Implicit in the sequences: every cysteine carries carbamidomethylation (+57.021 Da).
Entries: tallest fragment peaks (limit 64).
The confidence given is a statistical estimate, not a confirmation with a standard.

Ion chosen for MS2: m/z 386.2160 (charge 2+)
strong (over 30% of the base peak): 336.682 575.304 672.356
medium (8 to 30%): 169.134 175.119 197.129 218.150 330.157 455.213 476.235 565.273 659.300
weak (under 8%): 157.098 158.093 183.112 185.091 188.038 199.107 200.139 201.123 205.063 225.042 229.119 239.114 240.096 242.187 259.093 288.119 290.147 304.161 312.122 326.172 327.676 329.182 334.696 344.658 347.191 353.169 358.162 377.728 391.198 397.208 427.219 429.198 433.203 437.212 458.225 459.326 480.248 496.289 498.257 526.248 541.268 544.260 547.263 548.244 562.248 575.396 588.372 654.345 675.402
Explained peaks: 218.15 (y2 +AK) | 347.19 (y3 +E) | 476.24 (y4 +E) | 575.30 (y5 +V) | 672.36 (y6 +P) | 336.68 (y6++) | 197.13 (b2 +VP) | 200.14 (y2-H2O) | 201.12 (y2-NH3) | 329.18 (y3-H2O) | 458.23 (y4-H2O) | 654.35 (y6-H2O) | 327.68 (y6-H2O++) | 169.13 (a2) | 229.12 (internal VE) | 259.09 (internal EE) | 326.17 (internal PVE) | 358.16 (internal VEE) | 429.20 (internal VEEA) | 455.21 (internal PVEE) | 526.25 (internal PVEEA)
Best hit: VPVEEAK
Confidence: 99%
Modifications: none
Calculated mass: 770.4174 Da
Precursor mass error: +0.0 ppm
Matched intensity: 73%
Bonds covered: 5 of 6
Organism: Aquifex aeolicus
Precursor neutral mass: 770.417 Da

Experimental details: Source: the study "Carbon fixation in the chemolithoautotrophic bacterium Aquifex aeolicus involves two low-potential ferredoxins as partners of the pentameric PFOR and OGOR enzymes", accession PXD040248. The analysed material came from Aquifex aeolicus. The sample: strain: VF5; material: cells; medium: SME mineral medium with thiosulfate under H2/CO2; time: late exponential phase; extract: total protein extract (5% SDS), S-Trap digestion. Protease for the digest: trypsin. Measured on Q Exactive (HCD).